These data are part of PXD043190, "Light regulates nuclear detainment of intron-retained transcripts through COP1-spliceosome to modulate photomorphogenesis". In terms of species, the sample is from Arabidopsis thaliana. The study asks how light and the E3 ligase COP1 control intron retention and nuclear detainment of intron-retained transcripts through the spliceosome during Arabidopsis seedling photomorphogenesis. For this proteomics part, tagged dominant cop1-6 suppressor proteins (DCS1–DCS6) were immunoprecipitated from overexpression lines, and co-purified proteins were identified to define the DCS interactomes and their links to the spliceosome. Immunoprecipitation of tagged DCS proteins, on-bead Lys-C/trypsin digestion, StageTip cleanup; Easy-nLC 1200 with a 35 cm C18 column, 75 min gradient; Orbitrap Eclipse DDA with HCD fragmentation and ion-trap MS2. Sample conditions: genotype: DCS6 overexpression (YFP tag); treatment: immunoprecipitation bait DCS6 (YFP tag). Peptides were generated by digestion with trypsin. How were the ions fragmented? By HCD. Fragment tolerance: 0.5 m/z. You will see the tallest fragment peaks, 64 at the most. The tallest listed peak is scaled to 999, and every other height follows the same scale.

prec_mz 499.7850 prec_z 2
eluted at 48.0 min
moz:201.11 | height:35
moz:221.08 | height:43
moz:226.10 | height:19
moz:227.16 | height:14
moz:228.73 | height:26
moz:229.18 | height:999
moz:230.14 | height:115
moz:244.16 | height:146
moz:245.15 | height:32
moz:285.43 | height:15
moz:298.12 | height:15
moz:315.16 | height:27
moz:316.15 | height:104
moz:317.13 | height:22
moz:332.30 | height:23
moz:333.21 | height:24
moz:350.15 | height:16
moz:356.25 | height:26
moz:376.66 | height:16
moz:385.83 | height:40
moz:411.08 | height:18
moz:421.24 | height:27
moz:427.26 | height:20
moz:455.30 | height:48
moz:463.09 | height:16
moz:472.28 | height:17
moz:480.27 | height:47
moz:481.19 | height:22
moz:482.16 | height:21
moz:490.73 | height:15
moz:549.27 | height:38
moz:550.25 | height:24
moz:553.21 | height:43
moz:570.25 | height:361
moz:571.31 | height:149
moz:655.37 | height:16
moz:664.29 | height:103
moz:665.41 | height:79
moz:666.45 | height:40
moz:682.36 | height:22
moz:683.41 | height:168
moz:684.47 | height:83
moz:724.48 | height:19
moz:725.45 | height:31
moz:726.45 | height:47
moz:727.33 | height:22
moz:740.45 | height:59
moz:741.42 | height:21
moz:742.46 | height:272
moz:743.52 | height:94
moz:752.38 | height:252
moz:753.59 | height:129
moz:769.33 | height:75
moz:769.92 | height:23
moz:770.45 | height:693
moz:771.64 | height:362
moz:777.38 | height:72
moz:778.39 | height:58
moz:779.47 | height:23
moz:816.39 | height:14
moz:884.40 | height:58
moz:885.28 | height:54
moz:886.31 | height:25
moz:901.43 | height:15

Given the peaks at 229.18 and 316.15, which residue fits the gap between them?
The interval measures 86.97 and matches serine (S), residue mass 87.03.

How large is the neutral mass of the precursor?
997.555 Da [(m/z − 1.00728) × 2].

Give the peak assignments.
229.18 (y2); 316.15 (y3); 356.25 (b3); 455.30 (b4); 570.25 (b5); 683.41 (b6); 770.45 (b7); 553.21 (b5-NH3); 752.38 (b7-H2O); 742.46 (a7); 571.31 (b5 13C); 684.47 (b6 13C); 771.64 (b7 13C)

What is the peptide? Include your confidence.
* RQAVDISPL [0.99]